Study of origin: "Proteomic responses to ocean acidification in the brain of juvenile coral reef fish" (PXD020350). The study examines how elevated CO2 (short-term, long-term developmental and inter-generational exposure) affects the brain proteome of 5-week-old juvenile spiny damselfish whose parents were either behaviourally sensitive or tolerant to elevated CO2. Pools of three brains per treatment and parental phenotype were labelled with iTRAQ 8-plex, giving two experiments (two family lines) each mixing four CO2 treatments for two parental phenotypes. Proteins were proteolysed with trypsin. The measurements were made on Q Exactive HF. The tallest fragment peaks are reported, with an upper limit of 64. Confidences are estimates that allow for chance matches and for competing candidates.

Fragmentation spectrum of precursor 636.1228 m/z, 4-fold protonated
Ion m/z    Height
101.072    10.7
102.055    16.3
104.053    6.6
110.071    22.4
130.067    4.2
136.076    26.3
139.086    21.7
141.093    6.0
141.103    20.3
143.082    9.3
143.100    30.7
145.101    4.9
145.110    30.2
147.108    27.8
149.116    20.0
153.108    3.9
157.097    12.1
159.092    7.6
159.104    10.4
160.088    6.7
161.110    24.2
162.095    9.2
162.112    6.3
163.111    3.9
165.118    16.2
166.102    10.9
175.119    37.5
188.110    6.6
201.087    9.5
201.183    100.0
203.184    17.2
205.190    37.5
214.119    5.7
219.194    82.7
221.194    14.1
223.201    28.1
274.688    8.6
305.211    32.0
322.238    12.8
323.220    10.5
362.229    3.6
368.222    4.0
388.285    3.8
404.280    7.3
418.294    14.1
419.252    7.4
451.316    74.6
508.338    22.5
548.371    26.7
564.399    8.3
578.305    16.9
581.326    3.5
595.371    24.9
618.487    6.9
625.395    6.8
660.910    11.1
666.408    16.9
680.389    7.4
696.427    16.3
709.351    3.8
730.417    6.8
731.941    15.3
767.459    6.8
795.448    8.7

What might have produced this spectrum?
[+304.2054]-LK[+304.2054]ADAAAAAAAAAAEASGK[+304.2054]
ID confidence: near certain

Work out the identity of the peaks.
102.06 is E immonium | 305.21 is whole tag | 418.29 is b1 | 451.32 is y1 | 508.34 is y2 | 595.37 is y3 | 625.40 is b7^2 | 660.91 is b8^2 | 666.41 is y4 | 696.43 is b9^2 | 731.94 is b10^2 | 767.46 is b11^2 | 795.45 is y5